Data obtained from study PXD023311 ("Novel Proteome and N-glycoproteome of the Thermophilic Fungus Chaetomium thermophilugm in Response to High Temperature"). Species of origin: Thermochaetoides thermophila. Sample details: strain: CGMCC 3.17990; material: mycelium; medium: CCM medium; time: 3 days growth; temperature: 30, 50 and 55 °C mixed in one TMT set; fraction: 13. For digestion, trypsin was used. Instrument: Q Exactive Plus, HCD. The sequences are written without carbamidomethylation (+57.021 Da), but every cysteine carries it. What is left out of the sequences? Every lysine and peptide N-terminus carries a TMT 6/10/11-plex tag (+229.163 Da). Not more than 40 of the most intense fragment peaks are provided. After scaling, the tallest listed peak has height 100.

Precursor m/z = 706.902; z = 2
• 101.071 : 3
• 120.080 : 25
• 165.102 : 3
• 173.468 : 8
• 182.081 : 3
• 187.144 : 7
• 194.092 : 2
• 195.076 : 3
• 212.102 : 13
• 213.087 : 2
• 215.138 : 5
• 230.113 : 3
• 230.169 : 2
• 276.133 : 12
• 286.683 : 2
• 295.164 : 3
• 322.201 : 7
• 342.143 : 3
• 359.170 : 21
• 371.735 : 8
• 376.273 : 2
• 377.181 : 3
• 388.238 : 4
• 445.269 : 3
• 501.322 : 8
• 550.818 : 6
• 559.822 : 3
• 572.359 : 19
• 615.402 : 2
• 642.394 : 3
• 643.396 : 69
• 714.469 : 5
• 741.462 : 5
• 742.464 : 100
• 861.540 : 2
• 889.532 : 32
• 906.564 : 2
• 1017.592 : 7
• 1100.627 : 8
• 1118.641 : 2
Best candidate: SAIAAVFQTLY 0.99
Mods: only the fixed ones; Monoisotopic mass: 1411.7914 Da; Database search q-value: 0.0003; Protein match: Exocyst complex protein EXO70 (CTHT_0034090, G0S641); Location: 638-648; Taxon: Chaetomium thermophilum; Neutral mass: 1411.789 Da
Ions assigned: immonium Q (101.07), immonium F (120.08), y1 (182.08), int TL-CO (187.14), int QT-H2O (212.10), int TL (215.14), int QT (230.11), whole tag (230.17), int FQ (276.13), y2 (295.16), int FQT-H2O (359.17), int FQT (377.18), b2 (388.24), b3 (501.32), b4 (572.36), a5 (615.40), b5 (643.40), a6 (714.47), b6 (742.46), a7 (861.54), b7 (889.53), b8 (1017.59), b9-H2O (1100.63), b9 (1118.64)